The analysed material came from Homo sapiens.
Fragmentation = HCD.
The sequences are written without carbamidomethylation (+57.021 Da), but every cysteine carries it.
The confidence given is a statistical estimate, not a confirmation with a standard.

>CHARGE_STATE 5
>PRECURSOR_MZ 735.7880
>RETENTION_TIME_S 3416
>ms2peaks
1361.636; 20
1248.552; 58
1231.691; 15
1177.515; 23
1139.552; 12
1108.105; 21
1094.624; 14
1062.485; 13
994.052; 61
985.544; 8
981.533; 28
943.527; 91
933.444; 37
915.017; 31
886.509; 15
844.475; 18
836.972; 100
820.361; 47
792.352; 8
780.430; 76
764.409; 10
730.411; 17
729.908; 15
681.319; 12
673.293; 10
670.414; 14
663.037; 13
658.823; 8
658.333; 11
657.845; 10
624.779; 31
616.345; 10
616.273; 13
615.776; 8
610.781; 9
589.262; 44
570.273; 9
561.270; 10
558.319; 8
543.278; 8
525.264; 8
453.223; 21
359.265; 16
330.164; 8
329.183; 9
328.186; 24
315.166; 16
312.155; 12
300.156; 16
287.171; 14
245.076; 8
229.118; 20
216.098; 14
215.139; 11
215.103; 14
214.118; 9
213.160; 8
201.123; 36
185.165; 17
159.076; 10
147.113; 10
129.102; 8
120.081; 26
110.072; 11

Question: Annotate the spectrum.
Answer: 110.072 = immonium H, 120.081 = immonium F, 129.102 = y1-H2O+, 147.113 = y1+, 159.076 = TG internal, 185.165 = LV-CO internal, 201.123 = DL-CO internal, 213.160 = LV internal, 214.118 = GGV internal, 215.103 = VD internal, 215.139 = LT internal, 216.098 = TN internal, 229.118 = DL internal, 245.076 = ED internal, 300.156 = DAL internal, 312.155 = PVD internal, 315.166 = TGGV internal, 328.186 = LVD internal, 329.183 = ITN internal, 330.164 = DLT internal, 359.265 = y3+, 558.319 = y15+++, 589.262 = b10++, 615.776 = b11-H2O++, 616.273 = b5+, 616.345 = y11++, 624.779 = b11++, 663.037 = y19+++, 670.414 = y6+, 673.293 = b6+, 681.319 = b12++, 729.908 = y13++, 730.411 = y13++ 13C, 780.430 = y14++, 820.361 = b7+, 836.972 = y15++, 844.475 = y8+, 886.509 = y16++, 915.017 = y17++, 933.444 = b8+, 943.527 = y18++, 981.533 = y9+, 985.544 = y19-NH3++, 994.052 = y19++, 1062.485 = b9+, 1094.624 = y10+, 1108.105 = y21++, 1177.515 = b10+, 1248.552 = b11+, 1361.636 = b12+

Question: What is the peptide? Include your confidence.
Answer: SDLHYGFLEDALVDLTGGVITNIHLHSSPVDLVK
Certainty: almost certain
Not ruled out: nothing close